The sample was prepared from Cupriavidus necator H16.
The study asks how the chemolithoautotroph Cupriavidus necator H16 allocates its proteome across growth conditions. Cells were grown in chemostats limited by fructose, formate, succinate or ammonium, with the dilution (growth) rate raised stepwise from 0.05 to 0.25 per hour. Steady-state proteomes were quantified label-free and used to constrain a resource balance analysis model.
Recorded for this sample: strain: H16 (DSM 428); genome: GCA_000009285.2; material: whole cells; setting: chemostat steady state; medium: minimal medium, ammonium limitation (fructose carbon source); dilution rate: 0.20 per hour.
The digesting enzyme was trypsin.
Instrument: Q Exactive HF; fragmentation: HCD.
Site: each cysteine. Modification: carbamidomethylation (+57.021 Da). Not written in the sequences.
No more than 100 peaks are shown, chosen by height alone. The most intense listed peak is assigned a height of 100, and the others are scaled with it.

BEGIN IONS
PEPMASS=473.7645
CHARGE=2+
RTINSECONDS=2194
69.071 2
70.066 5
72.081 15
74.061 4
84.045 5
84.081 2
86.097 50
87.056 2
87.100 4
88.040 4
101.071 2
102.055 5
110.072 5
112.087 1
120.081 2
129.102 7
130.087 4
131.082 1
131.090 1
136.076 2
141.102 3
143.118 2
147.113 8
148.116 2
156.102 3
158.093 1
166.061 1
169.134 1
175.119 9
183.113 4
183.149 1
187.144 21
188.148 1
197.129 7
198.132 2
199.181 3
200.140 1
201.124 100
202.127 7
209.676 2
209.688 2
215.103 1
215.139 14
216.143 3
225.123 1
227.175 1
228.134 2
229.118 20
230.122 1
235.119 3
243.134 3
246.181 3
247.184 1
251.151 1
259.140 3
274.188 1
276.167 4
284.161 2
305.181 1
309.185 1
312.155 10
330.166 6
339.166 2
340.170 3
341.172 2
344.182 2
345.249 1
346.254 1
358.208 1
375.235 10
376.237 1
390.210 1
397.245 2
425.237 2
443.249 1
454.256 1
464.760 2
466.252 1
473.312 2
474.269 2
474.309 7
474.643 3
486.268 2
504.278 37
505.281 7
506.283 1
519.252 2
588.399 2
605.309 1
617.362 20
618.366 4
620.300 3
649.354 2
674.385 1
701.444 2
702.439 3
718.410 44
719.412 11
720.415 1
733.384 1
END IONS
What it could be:
1. DITIEVTR	almost certain
Modifications: none | Chemical formula: C40H71N11O15 | Monoisotopic mass: 945.5131 Da | Matched intensity: 78% | Bonds covered: 6 of 7 | From protein: Chromosomal replication initiator protein DnaA (dnaA, Q0KFR8) | Position in protein: 474-481 | Organism: Cupriavidus necator | Precursor neutral mass: 945.514 Da
Peaks accounted for: y1 (175.119), y2 (276.167), y3 (375.235), y4 (504.278), y5 (617.362), y5++ (309.185), y6 (718.410), b2 (229.118), b3 (330.166), b4 (443.249), y1-NH3 (158.093), y2-NH3 (259.140), y3-NH3 (358.208), y4-H2O (486.268), b3-H2O (312.155), b4-H2O (425.237), a1 (88.040), a2 (201.124), precursor-H2O++ (464.760), int IT-CO (187.144), int IT-H2O (197.129), int IT (215.139), int IE-H2O (225.123), int IE (243.134), int TIE (344.182), V immonium (72.081), T immonium (74.061), E-H2O immonium (84.045), L/I immonium (86.097), E immonium (102.055), R-NH3 immonium (112.087), L/I immonium isotope (87.100), int IT-CO isotope (188.148), int IT-H2O isotope (198.132), a2 isotope (202.127), int IT isotope (216.143), b2 isotope (230.122), y3 isotope (376.237), y4 isotope (505.281), y4 2nd isotope (506.283), y5 isotope (618.366), y6 isotope (719.412), y6 2nd isotope (720.415)
Further peaks fit a co-eluting peptide: PHLVIELTENTR, 3+, precursor 474.60. Ions: b2 (235.119), y3 (390.210), y4 (519.252), y5 (620.300), y6 (733.384)